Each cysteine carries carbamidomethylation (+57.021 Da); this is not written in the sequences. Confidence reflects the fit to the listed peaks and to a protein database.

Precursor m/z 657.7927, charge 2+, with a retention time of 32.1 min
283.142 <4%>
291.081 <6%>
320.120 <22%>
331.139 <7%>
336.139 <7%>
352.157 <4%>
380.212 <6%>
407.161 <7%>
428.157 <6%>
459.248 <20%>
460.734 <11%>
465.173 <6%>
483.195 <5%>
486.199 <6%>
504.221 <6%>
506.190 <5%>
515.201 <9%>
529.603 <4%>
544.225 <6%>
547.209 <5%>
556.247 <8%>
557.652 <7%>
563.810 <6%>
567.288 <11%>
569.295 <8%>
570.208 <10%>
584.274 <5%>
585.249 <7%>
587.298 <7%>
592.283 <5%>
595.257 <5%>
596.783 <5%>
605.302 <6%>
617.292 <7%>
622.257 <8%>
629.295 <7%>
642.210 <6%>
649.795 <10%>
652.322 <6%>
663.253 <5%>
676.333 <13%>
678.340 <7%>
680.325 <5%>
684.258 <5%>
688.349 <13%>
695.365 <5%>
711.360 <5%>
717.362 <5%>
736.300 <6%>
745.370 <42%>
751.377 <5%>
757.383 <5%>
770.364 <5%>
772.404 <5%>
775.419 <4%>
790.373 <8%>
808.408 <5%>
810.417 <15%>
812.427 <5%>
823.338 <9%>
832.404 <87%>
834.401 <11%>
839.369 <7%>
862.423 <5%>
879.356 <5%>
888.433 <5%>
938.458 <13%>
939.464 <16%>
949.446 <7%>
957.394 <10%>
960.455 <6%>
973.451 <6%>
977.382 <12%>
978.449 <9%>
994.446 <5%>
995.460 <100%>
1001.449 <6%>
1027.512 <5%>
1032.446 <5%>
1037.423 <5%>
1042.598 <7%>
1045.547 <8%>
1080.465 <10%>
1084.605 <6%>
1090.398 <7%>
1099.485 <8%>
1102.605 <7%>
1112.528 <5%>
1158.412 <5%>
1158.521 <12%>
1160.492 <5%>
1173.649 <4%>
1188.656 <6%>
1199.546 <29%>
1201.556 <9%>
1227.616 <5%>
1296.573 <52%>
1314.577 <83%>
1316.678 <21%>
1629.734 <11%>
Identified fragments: b(3) at 320.120, y(3) at 459.248, b(4)-H2O at 465.173, b(4) at 483.195, y(4)-H2O at 569.295, b(5) at 570.208, y(4) at 587.298, y(5) at 688.349, y(6) at 745.370, y(7) at 832.404, y(8)-NH3 at 978.449, y(8) at 995.460, y(10) at 1199.546, precursor at 1314.577
Peptide call: DGFYSGTQFHR (confidence 99%)
Chemical formula: C59H79N17O18; Error: -6.1 ppm; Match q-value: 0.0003; Neutral mass: 1313.571 Da; Residues whose order the peaks leave open: G2-F3, F9-R11

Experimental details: The sample was digested using trypsin. The mass spectrometer used for acquisition was timsTOF Pro.